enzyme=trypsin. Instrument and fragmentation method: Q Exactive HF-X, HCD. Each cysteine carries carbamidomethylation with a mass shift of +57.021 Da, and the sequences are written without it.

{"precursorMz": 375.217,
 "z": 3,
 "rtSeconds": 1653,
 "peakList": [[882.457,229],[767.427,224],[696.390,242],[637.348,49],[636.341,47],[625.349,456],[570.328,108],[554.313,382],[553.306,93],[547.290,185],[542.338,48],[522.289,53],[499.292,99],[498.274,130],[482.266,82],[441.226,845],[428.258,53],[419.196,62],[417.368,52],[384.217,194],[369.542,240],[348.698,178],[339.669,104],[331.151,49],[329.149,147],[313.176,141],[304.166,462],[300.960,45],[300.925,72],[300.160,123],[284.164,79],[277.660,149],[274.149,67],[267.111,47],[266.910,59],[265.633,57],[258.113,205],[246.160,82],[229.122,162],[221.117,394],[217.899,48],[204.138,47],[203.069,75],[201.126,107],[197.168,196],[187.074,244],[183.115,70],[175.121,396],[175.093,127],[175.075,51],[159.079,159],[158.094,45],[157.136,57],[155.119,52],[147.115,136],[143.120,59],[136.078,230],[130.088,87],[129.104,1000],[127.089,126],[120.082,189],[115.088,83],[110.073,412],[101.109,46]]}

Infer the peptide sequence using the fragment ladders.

Since the precursor at m/z 375.217 has charge 3+, its neutral mass is 1122.629 Da.

y ions: C-terminus first, starting mass water plus a proton (19.018):
y1 175.121: +156.103 = R
y2 304.166: +129.045 = E
y3 441.226: +137.060 = H
y4 554.313: +113.087 = L/I
y5 625.349: +71.036 = A
y6 696.390: +71.041 = A
y7 767.427: +71.037 = A
y8 882.457: +115.030 = D
Last y -> MH+ (whole peptide): 241.18 = perhaps K + L/I (order unknown)

b ladder as read from the N-terminus, with a proton (1.007) as the base:
b? 428.258: +427.251 = unidentified residues
b? 499.292: +71.034 = A
b? 570.328: +71.036 = A

These steps get as far as [gap 241.18]DAAALHER, leaving the gaps open. Each L may be isoleucine.

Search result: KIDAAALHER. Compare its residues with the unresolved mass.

KI weighs 241.179, for the gap of 241.18.
Total: 1122.615 Da calculated, 1122.629 Da from the precursor.

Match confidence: 0.99
Ion assignments: 175.121 (y1); 304.166 (y2); 441.226 (y3); 221.117 (y3(2+)); 554.313 (y4); 277.660 (y4(2+)); 625.349 (y5); 313.176 (y5(2+)); 696.390 (y6); 348.698 (y6(2+)); 767.427 (y7); 384.217 (y7(2+)); 882.457 (y8); 498.274 (y9(2+)); 428.258 (b4); 499.292 (b5); 570.328 (b6); 158.094 (y1-17); 482.266 (b5-17); 553.306 (b6-17); 101.109 (a1); 542.338 (a6); 369.542 (precursor-17(3+)); 159.079 (internal DA-28); 187.074 (internal DA); 201.126 (internal ID-28); 229.122 (internal ID); 258.113 (internal DAA); 267.111 (internal HE); 300.160 (internal IDA); 329.149 (internal DAAA); 110.073 (H immonium)